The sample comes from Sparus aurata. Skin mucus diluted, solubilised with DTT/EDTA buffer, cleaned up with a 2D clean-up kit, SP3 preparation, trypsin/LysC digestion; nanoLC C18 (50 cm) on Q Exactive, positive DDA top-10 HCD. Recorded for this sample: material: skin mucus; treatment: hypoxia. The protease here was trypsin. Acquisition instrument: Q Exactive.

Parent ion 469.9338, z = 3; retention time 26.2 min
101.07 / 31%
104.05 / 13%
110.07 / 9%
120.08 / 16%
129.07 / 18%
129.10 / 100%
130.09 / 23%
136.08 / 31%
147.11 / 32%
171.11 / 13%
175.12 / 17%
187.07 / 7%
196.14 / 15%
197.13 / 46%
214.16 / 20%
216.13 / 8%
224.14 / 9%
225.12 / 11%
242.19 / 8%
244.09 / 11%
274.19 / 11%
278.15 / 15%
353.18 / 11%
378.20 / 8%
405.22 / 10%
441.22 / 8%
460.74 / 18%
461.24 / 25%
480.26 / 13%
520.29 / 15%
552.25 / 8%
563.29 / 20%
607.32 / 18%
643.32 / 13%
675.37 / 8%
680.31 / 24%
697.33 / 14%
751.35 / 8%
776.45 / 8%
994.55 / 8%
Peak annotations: 147.11 -> y(1) | 776.45 -> y(7) | 994.55 -> y(9) | 216.13 -> b(2) | 129.10 -> y(1)-18 | 130.09 -> y(1)-17 | 120.08 -> Imm-F
ID: SKPTFASDSVLKK, 0.90
Formula: C63H106N16O20
Matched intensity: 28%
Bond coverage: 4 of 12
Protein's organism: Sparus aurata
Precursor neutral mass: 1406.780 Da
Residues the ladder does not order: S1-K2, P3-T4, F5-A6, S7-K12